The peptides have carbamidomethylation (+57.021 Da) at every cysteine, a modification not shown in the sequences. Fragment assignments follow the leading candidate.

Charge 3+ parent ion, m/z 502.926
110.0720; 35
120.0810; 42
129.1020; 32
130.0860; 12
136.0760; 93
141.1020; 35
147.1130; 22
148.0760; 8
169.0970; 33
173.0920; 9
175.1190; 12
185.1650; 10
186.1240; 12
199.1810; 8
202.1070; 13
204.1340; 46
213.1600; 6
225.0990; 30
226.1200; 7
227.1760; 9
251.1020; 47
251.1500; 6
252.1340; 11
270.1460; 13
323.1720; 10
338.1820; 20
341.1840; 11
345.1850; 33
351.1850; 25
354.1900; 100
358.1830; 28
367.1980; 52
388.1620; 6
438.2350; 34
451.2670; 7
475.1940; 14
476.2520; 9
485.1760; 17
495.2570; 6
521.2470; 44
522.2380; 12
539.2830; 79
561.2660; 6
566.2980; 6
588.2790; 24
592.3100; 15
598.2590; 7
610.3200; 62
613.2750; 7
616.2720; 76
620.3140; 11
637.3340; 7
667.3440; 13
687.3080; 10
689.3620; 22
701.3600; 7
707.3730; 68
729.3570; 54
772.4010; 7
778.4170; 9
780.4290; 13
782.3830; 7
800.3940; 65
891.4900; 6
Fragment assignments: 110.0720 (Imm-H); 129.1020 (y1-H2O); 130.0860 (y1-NH3); 136.0760 (Imm-Y); 141.1020 (internal AP-CO); 147.1130 (y1); 169.0970 (internal AP); 173.0920 (internal AT); 186.1240 (y2-H2O); 199.1810 (internal IL-CO); 204.1340 (y2); 225.0990 (internal SH); 227.1760 (internal IL); 251.1020 (a2); 251.1500 (internal HI); 270.1460 (y5(2+)); 338.1820 (internal SHI); 341.1840 (internal APAT); 345.1850 (y7-H2O(2+)); 354.1900 (y7(2+)); 367.1980 (y3); 388.1620 (internal YSH); 438.2350 (y4); 451.2670 (internal SHIL); 485.1760 (b4-H2O); 539.2830 (y5); 561.2660 (internal PATAYG); 588.2790 (a5); 592.3100 (y6-H2O); 598.2590 (b5-H2O); 610.3200 (y6); 616.2720 (b5); 689.3620 (y7-H2O); 701.3600 (a6); 707.3730 (y7); 729.3570 (b6); 772.4010 (a7); 778.4170 (y8); 782.3830 (b7-H2O); 800.3940 (b7); 891.4900 (y9)
Putative peptide: DYSHILAPATAYGK, 0.99
Mods: none
Monoisotopic mass: 1505.7514 Da
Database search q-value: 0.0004
From protein: Electron transfer flavoprotein subunit alpha (C7S16_1611, A0AAW9D5D4)
Species: Burkholderia thailandensis
Neutral mass: 1505.756 Da
Residues whose order the peaks leave open: D1-I5

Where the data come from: The study's record names Homo sapiens and Burkholderia thailandensis. Sample conditions: extract: total lysate (input); fraction: gel band 10. The peptides result from digestion with trypsin. Instrument for these spectra: Q Exactive.